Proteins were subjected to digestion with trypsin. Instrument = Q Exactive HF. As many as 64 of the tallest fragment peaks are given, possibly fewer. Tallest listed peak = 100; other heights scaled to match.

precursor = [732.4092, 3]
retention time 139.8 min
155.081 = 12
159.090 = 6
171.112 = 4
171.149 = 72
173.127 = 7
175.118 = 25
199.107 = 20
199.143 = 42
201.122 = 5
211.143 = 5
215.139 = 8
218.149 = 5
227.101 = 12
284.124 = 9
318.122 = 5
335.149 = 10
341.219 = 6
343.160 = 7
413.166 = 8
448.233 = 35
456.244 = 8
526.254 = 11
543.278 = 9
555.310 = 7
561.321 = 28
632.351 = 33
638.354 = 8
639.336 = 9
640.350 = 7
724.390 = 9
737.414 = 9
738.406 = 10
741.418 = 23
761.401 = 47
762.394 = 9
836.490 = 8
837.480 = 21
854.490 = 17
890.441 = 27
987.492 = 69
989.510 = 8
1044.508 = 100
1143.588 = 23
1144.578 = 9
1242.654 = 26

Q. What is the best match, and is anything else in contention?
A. VVSIDNLLVVVGPEEALLC[Carbamidomethyl]R
Chance of being right: 99%

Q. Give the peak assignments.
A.
- 155.08: GP internal
- 171.15: a2
- 173.13: SI-CO internal
- 175.12: y1
- 199.11: PE-CO internal
- 199.14: b2
- 201.12: SI internal
- 227.10: PE internal
- 284.12: GPE internal
- 318.12: y2-NH3
- 335.15: y2
- 341.22: NLL internal
- 343.16: IDN internal
- 413.17: GPEE internal
- 448.23: y3
- 456.24: IDNL internal
- 561.32: y4
- 632.35: y5
- 724.39: b7-NH3
- 741.42: b7
- 761.40: y6
- 836.49: b8-H2O
- 837.48: b8-NH3
- 854.49: b8
- 890.44: y7
- 987.49: y8
- 1044.51: y9
- 1143.59: y10
- 1242.65: y11

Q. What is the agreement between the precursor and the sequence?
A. The mass error is +1.2 ppm, as the calculated m/z is 732.4083.

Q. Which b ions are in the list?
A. b2, b7 and b8.